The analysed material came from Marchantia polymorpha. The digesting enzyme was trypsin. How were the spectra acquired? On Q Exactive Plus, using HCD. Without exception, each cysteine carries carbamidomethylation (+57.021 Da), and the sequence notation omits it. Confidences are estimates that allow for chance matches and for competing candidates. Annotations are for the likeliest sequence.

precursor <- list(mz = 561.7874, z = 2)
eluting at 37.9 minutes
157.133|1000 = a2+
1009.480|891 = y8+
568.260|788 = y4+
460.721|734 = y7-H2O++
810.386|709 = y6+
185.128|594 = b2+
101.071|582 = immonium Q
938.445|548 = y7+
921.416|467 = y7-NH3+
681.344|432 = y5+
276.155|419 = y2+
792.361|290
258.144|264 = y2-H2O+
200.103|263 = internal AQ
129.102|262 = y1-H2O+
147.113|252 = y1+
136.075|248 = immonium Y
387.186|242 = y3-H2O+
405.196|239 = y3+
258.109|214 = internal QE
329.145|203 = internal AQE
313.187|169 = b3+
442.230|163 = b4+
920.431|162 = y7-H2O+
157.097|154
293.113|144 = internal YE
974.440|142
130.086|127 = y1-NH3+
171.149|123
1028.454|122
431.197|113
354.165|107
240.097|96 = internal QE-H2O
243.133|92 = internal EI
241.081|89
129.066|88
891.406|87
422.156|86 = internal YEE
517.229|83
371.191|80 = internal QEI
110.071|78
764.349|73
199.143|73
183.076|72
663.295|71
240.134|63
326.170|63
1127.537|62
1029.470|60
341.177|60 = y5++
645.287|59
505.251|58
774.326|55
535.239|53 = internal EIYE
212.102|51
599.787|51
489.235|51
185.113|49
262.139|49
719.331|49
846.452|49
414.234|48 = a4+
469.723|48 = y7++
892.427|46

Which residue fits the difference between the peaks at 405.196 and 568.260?
The residue matching the gap of 163.064 is tyrosine (Y), residue mass 163.063.

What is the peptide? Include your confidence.
IAQEIYEEK
ID confidence: confident
Runners-up: none

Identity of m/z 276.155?
m/z 276.155 = y2+; the last 2 residues (EK), charge 1+.

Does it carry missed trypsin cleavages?
No site was missed.